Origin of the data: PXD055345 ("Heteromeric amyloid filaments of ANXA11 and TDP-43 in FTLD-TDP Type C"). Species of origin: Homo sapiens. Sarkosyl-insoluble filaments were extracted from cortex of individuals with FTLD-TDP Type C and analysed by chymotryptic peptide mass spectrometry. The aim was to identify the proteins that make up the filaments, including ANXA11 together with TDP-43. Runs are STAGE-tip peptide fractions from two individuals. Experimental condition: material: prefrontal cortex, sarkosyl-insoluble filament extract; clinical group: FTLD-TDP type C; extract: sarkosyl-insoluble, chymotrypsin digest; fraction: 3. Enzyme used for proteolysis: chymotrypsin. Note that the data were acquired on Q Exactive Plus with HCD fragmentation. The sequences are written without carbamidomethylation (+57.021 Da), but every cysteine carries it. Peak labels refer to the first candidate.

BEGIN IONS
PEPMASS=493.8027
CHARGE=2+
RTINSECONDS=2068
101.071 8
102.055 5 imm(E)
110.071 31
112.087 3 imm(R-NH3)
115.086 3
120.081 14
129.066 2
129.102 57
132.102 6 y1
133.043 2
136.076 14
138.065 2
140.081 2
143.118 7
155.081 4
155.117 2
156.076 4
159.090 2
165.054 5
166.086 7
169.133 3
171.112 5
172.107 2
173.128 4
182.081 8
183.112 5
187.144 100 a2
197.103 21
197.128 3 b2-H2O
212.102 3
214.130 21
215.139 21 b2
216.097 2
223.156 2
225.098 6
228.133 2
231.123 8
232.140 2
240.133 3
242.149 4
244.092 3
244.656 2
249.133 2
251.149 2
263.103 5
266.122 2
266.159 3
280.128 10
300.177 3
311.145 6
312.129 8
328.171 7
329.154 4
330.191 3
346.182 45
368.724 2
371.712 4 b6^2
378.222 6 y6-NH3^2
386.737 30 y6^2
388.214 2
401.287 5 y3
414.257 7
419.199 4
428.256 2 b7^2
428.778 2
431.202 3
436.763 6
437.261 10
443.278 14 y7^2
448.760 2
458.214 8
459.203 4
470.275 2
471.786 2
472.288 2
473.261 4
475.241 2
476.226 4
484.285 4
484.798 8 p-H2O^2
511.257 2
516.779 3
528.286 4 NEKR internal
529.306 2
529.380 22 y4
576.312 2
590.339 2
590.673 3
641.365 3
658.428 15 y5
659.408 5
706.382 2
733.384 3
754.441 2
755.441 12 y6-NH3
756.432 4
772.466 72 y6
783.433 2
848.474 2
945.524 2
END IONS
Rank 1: TLNEKRIL
Estimated probability: 99%
Modified residues: none
Chemical formula: C43H79N13O13
Mass error: -1.2 ppm
Explained intensity: 41%
Neutral mass: 985.591 Da
Cleavage: one end was not made by the enzyme